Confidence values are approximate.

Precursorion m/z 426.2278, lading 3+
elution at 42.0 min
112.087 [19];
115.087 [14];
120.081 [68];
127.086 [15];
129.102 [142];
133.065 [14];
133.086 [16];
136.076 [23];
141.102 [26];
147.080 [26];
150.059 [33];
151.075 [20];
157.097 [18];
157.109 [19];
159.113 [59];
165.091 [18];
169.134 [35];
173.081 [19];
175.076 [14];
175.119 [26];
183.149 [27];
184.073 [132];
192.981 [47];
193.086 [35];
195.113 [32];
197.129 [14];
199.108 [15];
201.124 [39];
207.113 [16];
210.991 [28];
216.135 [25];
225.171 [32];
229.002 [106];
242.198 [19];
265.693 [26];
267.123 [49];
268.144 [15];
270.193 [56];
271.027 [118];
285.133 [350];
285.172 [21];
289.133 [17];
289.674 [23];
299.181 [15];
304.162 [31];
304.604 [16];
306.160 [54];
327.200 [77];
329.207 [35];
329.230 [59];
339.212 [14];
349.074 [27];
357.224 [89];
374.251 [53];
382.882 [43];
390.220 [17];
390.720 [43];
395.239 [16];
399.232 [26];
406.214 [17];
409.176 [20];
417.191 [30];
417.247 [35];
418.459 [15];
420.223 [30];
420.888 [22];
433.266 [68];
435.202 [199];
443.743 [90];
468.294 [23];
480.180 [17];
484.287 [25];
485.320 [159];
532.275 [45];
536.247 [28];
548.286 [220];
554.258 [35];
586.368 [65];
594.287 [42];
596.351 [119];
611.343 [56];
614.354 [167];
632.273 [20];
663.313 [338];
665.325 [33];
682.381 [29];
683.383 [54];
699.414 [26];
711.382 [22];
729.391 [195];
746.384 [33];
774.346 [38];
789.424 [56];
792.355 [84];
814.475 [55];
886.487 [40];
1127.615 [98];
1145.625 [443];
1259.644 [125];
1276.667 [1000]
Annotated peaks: 150.059 (y(1) +M) | 306.160 (y(2) +R) | 435.202 (y(3) +E) | 548.286 (y(4) +I) | 663.313 (y(5) +D) | 792.355 (y(6) +E) | 270.193 (b(2) +RL) | 357.224 (b(3) +S) | 485.320 (b(4) +K) | 729.391 (b(6) +ED) | 1127.615 (b(9) +IER) | 289.133 (y(2)-NH3) | 417.191 (y(3)-H2O) | 774.346 (y(6)-H2O) | 127.086 (b(2)-NH3 2+) | 339.212 (b(3)-H2O) | 468.294 (b(4)-NH3) | 596.351 (b(5)-H2O) | 711.382 (b(6)-H2O) | 242.198 (a(2)) | 329.230 (a(3)) | 420.223 (prec-H2O 3+) | 1276.667 (prec) | 399.232 (internal-IER) | 112.087 (R-NH3 immonium)
Call: RLSKEDIERM (prob. 99%)
Elemental formula: C52H93N17O18S; Precursor error: +0.8 ppm; Matched intensity: 44%; Protein: Heat shock cognate 71 kDa protein (HSPA8, P11142); Position in protein: 509-518; Neutral mass: 1275.662 Da; Stretches of unproven order: R1-L2

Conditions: Taxonomy: Homo sapiens. Recorded for this sample: material: primary tumor tissue (colon); clinical group: gastrointestinal stromal tumor; extract: HLA class I peptides (W6/32 immunoprecipitation). There was no protease digestion in this experiment. The mass spectrometer used for acquisition was Orbitrap Ascend.